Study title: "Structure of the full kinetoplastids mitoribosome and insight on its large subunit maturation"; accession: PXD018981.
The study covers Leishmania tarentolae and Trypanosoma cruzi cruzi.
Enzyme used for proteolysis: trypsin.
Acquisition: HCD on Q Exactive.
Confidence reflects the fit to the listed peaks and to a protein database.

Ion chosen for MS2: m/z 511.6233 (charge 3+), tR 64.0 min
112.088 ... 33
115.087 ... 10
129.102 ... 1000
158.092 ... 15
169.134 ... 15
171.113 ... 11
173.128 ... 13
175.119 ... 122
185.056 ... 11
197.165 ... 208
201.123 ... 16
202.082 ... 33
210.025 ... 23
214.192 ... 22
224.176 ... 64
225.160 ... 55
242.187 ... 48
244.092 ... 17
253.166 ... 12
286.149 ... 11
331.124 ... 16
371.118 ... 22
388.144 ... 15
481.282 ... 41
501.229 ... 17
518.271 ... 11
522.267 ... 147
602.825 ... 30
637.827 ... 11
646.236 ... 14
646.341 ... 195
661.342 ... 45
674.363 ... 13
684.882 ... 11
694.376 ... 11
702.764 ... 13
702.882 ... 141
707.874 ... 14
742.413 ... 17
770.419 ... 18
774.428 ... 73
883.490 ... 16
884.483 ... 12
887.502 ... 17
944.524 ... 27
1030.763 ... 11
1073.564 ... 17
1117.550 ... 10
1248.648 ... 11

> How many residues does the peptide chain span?
Its length is 13 residues.

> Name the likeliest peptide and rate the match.
KLSNEGILRPYSR 0.99

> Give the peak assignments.
646.341 [y11++], 522.267 [y4+], 702.882 [y12++], 175.119 [y1+], 774.428 [y6-NH3+], 224.176 [b2-H2O+], 225.160 [b2-NH3+], 242.187 [b2+], 661.342 [y5-NH3+], 481.282 [y8++], 112.088 [imm(R-NH3)], 202.082 [internal SN], 602.825 [y10++], 944.524 [y8-NH3+], 214.192 [a2+], 887.502 [y7-NH3+], 742.413 [b7+], 244.092 [internal NE], 201.123 [internal LS], 331.124 [internal SNE], 158.092 [y1-NH3+], 388.144 [internal SNEG], 173.128 [internal LS-CO], 171.113 [internal GI], 694.376 [y12-NH3++], 637.827 [y11-NH3++]

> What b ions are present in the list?
b2 and b7.

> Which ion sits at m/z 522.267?
m/z 522.267 is labelled y4+, which refers to the last 4 residues (PYSR), charge 1+.

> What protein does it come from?
Ribosomal protein S6 (LtaPh_3404400, A0A640KX95, Leishmania tarentolae), residues 38 to 50.

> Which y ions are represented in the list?
y1, y4, y8, y10, y11 and y12.